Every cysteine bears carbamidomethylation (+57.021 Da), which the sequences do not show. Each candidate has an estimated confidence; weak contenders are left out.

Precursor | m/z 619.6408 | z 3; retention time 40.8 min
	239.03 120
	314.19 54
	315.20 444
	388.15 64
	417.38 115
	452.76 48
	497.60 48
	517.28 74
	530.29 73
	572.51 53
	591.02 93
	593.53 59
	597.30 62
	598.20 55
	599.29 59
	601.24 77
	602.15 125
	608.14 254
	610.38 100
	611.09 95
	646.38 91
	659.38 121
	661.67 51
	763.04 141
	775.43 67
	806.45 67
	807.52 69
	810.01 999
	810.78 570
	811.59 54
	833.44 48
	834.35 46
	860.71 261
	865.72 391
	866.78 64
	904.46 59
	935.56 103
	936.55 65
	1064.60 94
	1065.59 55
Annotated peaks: y13++ 810.01; y2+ 315.20; y14++ 860.71; b13-H2O++ 763.04; b6-H2O+ 659.38; b2+ 239.03; y9++ 591.02; y5+ 646.38; b5-H2O+ 530.29; b7-H2O+ 806.45; y6+ 775.43; b10-H2O++ 597.30; y7+ 904.46; y7++ 452.76
Assignment: HTPLVEFEEEESDK(+6.02)R(+6.02) (almost certain, 99%)
Calculated monoisotopic mass: 1855.8991 Da | Precursor error: +0.8 ppm | Explained intensity: 48% | Cleavages seen: 7 of 14 | Protein match: Methylcrotonoyl-CoA carboxylase subunit alpha, mitochondrial (MCCC1, Q96RQ3) | Protein positions: 708-722 | Protein's organism: Homo sapiens | Observed mass: 1855.901 Da

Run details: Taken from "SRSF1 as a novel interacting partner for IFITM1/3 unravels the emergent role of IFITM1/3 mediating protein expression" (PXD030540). Source species: Homo sapiens. The study looks for protein interaction partners of IFITM1 in SiHa cervical cancer cells, to explain how IFITM1/3 support interferon gamma induced synthesis of proteins such as HLA-B. SBP-tagged IFITM1 or empty SBP vector was expressed in SILAC light or heavy labelled cells, and streptavidin pull-downs at 24 h and 48 h after transfection were mixed and analysed by LC-MS/MS. Conditions of this sample: strain: SiHa; material: cell lysate streptavidin pull-down eluate; time: 24 h after transfection; extract: streptavidin affinity purification; silac mix: SBP-IFITM1 pull-down vs SBP-empty vector pull-down. The sample was digested using trypsin. Instrument: LTQ Orbitrap Elite; fragmentation: CID. The fragment scans are low resolution (about ±0.5 m/z).